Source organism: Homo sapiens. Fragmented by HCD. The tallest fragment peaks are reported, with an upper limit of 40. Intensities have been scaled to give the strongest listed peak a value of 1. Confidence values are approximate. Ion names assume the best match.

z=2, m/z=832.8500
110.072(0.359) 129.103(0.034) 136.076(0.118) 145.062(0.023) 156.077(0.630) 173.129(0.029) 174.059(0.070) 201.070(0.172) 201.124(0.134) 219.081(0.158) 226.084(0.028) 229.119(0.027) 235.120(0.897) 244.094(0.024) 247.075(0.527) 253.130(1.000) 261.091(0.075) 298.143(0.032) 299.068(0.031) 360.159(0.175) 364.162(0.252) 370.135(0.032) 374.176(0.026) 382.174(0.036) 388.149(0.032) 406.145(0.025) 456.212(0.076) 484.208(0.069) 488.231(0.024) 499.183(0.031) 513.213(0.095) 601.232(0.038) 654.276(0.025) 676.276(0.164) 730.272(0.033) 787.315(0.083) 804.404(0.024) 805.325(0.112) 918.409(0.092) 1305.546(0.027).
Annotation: y1 +H = 156.077 | y2 +P = 253.130 | y3 +E = 382.174 | y4 +M = 513.213 | y5 +Y = 676.276 | y6 +E = 805.325 | y7 +I = 918.409 | y11 = 1305.546 | b2 +MD = 247.075 | b3 +L = 360.159 | y2-H2O = 235.120 | y3-H2O = 364.162 | y6-H2O = 787.315 | b6-NH3 = 601.232 | b7-NH3 = 730.272 | a2 = 219.081 | internal SG = 145.062 | internal LS-CO = 173.129 | internal LS = 201.124 | internal NE-H2O = 226.084 | internal DL = 229.119 | internal NE = 244.094 | internal ME = 261.091 | internal SGNE = 388.149 | immonium H = 110.072 | immonium Y = 136.076
Interpretation: MDLSGNEIEYMEPH
Certainty: 99%
Theoretical neutral mass: 1663.6858 Da | Matched intensity: 89% | Backbone bonds with an ion: 9 of 13 | Source protein: Leucine-rich repeat transmembrane neuronal protein 1 (LRRTM1, Q86UE6) | Position in protein: 261-274 | Organism: Homo sapiens | Observed mass: 1663.685 Da